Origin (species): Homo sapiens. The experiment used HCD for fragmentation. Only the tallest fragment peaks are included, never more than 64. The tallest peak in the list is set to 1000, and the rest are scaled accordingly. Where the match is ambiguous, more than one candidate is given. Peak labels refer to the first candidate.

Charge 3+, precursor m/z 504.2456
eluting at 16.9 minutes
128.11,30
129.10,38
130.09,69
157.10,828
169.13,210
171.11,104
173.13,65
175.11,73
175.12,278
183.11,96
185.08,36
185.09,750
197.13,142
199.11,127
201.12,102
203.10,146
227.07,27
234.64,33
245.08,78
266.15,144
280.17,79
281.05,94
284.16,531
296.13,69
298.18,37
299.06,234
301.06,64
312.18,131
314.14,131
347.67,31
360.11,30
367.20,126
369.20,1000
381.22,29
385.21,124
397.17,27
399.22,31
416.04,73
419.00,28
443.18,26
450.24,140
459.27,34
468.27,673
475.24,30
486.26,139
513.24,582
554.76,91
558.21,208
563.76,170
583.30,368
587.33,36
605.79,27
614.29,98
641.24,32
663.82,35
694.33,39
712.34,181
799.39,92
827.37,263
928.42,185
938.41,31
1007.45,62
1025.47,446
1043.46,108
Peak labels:
157.10	a2
169.13	internal PV-CO
171.11	internal TP-CO
173.13	internal VT-CO
175.11	internal TT-CO
175.12	y1
183.11	internal VT-H2O
185.09	b2
197.13	internal PV
199.11	internal TP
201.12	internal VT
203.10	internal TT
227.07	internal DE-H2O
234.64	y4^2
245.08	internal DE
266.15	b3-H2O
280.17	internal PVT-H2O
284.16	b3
296.13	internal PTD-H2O
298.18	internal PVT
312.18	y2
314.14	internal PTD
347.67	y6-H2O^2
360.11	internal DED
367.20	b4-H2O
369.20	y3
385.21	b4
399.22	internal PVTT
443.18	internal PTDE
468.27	y4
475.24	y13^3
486.26	b5
513.24	y9^2
554.76	y10-H2O^2
558.21	internal PTDED
563.76	y10^2
614.29	y11^2
663.82	y12^2
694.33	y6-H2O
712.34	y6
799.39	b8
827.37	y7
1007.45	y9-H2O
1025.47	y9
1043.46	b10
Likeliest peptide: SPVTTPTDEDVGHR
Confidence in the match: 98%
Competing matches: nothing close
Chemical formula: C62H99N19O25; Precursor error: +6.0 ppm; Matched intensity: 85%; Bond coverage: 11 of 13; From protein: Protein Aster-B (GRAMD1B, Q3KR37); Protein positions: 581-594; Observed mass: 1509.715 Da; Residues whose order the peaks leave open: P6-T7, E9-D10